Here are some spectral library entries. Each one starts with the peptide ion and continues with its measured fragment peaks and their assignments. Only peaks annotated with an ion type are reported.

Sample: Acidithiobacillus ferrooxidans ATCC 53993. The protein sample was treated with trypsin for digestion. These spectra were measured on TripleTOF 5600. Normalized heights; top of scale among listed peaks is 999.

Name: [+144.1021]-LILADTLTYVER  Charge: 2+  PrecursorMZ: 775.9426
136.0755[85] immonium Y,
145.1094[371] intact tag,
175.1176[153] y1,
227.1722[53] int(IL),
230.1974[218] a1,
258.1927[591] b1,
287.1328[68] y2-NH3,
288.1165[53] int(ADT),
304.1612[52] y2,
371.2739[448] b2,
386.2103[61] y3-NH3,
456.3605[120] a3,
484.3618[218] b3,
549.2715[60] y4-NH3,
555.4024[127] b4,
566.2831[107] y4,
667.3391[148] y5,
670.4187[202] b5,
753.4633[109] b6-H2O,
771.4739[106] b6,
780.4146[148] y6,
863.4434[70] y7-H2O,
866.5387[62] b7-H2O,
881.4649[693] y7,
967.5934[101] b8-H2O,
996.4867[467] y8,
1049.5117[85] y9-H2O,
1067.5297[904] y9,
1180.6160[999] y10,
1275.7168[58] y11-H2O,
1293.7006[842] y11,
1550.8755[601] precursor
Reliability: confident, 99%

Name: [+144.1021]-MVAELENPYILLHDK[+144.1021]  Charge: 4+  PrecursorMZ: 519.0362
102.0544[134] immonium E,
110.0705[187] immonium H,
136.0738[197] immonium Y,
145.1085[284] intact tag,
227.1735[43] int(IL),
233.1290[401] int(PY-CO),
248.1555[183] a1,
251.1492[62] int(LH),
261.1233[356] int(PY),
276.1489[664] b1,
291.2153[905] y1,
347.2236[110] a2,
366.1784[35] int(LHD),
375.2145[470] b2,
390.2380[68] int(YIL),
406.2408[738] y2,
418.2563[123] a3,
446.2510[803] b3,
543.2994[642] y12^3,
543.3019[156] y3,
547.3040[196] a4,
575.2956[999] b4,
656.3864[401] y4,
660.3846[51] a5,
688.3857[177] b5,
769.4724[285] y5,
817.4275[91] b6,
882.5580[139] y6,
1045.6207[84] y7,
1142.6635[83] y8
Reliability: confident, 99%

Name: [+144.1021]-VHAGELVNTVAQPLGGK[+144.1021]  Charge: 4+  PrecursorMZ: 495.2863
110.0740[164] immonium H,
291.2165[274] y1,
319.6754[150] b5^2,
348.2386[168] y2,
381.2355[234] b2,
395.1678[100] int(HAGE),
405.2568[999] y3,
452.2715[103] b3,
509.2906[116] b4,
518.3380[380] y4,
610.3428[183] a5,
615.3885[461] y5,
638.3364[983] b5,
723.4213[164] a6,
751.4200[732] b6,
850.4847[294] b7,
964.5362[100] b8,
1047.5574[152] b9-H2O,
1227.7278[141] y11,
1323.7644[259] y12-NH3,
1340.7825[151] y12
Reliability: confident, 99%